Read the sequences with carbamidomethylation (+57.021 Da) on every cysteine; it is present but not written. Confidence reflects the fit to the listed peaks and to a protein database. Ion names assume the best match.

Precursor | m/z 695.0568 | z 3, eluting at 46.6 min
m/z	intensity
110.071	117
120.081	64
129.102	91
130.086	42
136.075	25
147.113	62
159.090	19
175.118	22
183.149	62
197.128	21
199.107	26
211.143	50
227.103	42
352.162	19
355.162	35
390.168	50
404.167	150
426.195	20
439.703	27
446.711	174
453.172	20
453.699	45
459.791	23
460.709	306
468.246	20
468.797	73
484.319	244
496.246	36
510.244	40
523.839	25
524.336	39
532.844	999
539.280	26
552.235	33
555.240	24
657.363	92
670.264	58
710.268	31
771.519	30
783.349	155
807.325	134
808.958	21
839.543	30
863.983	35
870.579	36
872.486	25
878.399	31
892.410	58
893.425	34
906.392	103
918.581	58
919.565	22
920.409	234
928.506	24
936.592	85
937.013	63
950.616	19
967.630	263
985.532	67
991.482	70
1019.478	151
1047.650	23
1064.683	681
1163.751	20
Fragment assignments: 110.071 = immonium H, 129.102 = y1-H2O, 130.086 = y1-NH3, 147.113 = y1, 183.149 = a2, 197.128 = int(VP), 199.107 = int(PE-CO), 211.143 = b2, 227.103 = int(PE), 352.162 = int(DHV), 355.162 = int(PEQ), 426.195 = int(PEQA), 453.172 = int(AEDH), 460.709 = b8++, 468.246 = b4, 484.319 = y8++, 510.244 = b9++, 523.839 = y9-H2O++, 524.336 = y9-NH3++, 532.844 = y9++, 539.280 = b5, 555.240 = int(PEQAE), 657.363 = y17+++, 670.264 = int(PEQAED), 783.349 = b7, 863.983 = y15-NH3++, 870.579 = y7, 872.486 = y15++, 892.410 = a8, 920.409 = b8, 928.506 = y16-NH3++, 937.013 = y16++, 967.630 = y8, 985.532 = y17++, 991.482 = a9, 1019.478 = b9, 1047.650 = y9-NH3, 1064.683 = y9, 1163.751 = y10
Best match: LPEQAEDHVPPVLRLLEK (99%)
Mods: none; Chemical formula: C94H155N25O28; Neutral mass: 2082.149 Da; Stretches of unproven order: E6-D7, V12-E17

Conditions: Experimental condition: run type: standard. Fragmentation = HCD. No biological sample was used; the peptides were synthesised.